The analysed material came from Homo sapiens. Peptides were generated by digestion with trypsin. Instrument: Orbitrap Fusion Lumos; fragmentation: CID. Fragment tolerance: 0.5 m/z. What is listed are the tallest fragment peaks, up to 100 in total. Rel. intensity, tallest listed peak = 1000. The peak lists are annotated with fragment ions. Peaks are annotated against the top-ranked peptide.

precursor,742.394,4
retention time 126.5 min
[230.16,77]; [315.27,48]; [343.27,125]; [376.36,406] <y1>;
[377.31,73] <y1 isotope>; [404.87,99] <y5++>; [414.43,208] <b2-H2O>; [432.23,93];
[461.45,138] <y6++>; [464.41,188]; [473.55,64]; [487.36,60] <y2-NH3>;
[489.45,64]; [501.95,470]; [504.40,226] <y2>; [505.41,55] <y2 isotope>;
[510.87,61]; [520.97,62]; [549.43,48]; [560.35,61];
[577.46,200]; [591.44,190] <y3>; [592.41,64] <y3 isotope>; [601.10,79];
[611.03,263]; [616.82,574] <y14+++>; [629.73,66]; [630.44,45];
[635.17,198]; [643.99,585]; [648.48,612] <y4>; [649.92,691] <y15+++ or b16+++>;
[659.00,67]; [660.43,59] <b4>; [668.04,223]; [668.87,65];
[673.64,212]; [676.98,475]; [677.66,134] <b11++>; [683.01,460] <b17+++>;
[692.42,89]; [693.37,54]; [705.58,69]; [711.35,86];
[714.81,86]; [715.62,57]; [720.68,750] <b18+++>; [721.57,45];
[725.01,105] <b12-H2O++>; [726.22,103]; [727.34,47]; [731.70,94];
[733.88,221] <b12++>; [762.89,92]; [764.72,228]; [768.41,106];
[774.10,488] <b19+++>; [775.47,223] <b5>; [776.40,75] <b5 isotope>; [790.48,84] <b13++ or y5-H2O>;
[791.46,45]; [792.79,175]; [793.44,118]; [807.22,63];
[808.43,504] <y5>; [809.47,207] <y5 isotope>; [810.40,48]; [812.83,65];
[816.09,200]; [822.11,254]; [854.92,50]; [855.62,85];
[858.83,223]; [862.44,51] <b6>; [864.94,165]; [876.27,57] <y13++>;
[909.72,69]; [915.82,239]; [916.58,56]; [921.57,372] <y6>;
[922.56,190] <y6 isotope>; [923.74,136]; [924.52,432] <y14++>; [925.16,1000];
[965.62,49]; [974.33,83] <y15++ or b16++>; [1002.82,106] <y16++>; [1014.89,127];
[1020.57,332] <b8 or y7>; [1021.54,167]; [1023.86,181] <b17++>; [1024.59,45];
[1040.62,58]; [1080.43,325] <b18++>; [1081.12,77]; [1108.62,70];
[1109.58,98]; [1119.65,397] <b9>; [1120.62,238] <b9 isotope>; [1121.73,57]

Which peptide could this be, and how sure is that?
- [+229.1629]-TTPMDSTGVPHILEHTVLC[+57.0215]GSQK[+229.1629], probability 0.99

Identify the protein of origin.
Presequence protease, mitochondrial (PITRM1, Q5JRX3), residues 94 to 116.

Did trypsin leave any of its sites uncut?
The peptide contains none.

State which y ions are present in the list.
y1, y2, y3, y4, y5, y6, y13, y14 and y16.